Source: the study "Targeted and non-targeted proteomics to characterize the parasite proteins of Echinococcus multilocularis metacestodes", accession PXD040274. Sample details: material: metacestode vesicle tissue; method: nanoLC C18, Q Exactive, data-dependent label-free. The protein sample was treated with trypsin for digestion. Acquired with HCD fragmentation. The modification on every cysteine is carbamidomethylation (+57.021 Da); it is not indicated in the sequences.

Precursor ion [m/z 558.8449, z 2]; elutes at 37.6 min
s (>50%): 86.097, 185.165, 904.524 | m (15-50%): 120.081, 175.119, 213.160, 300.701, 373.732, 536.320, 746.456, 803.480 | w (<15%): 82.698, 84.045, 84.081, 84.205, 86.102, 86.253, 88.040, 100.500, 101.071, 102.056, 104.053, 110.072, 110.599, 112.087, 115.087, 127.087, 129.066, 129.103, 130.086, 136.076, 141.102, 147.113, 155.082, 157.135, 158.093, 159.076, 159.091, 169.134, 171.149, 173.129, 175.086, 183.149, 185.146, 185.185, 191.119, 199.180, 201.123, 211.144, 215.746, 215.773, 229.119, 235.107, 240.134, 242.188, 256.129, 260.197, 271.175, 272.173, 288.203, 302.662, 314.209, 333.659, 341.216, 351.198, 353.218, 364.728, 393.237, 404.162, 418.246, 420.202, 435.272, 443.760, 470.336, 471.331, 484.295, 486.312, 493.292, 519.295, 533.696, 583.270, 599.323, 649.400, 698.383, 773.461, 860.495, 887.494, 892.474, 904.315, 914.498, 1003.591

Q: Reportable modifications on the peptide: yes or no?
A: No reportable modification.

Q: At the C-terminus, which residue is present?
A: Arginine, R.

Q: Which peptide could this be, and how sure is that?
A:
1. LVTGPLTFIR | 99%

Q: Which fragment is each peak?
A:
m/z 175.119: y1
m/z 288.203: y2
m/z 435.272: y3
m/z 536.320: y4
m/z 649.400: y5
m/z 746.456: y6
m/z 373.732: y6^2
m/z 803.480: y7
m/z 904.524: y8
m/z 1003.591: y9
m/z 213.160: b2
m/z 314.209: b3
m/z 158.093: y1-NH3
m/z 271.175: y2-NH3
m/z 418.246: y3-NH3
m/z 519.295: y4-NH3
m/z 364.728: y6-H2O^2
m/z 393.237: y7-H2O^2
m/z 887.494: y8-NH3
m/z 443.760: y8-H2O^2
m/z 493.292: y9-H2O^2
m/z 353.218: b4-H2O
m/z 185.165: a2
m/z 127.087: GP-CO internal
m/z 155.082: GP internal
m/z 159.076: TG internal
m/z 173.129: VT-CO internal
m/z 183.149: PL-CO internal
m/z 201.123: VT internal
m/z 211.144: PL internal
m/z 256.129: TGP internal
m/z 86.097: immonium L/I
m/z 112.087: immonium R-NH3
m/z 120.081: immonium F

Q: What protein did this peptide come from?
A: Major vault protein (EmuJ_000142500, M5A7J4), residues 32 to 41.

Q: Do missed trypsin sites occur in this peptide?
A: Count: 0.

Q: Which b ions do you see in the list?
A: b2 and b3.

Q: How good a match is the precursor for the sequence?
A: Computed m/z 558.8424, giving +4.4 ppm error.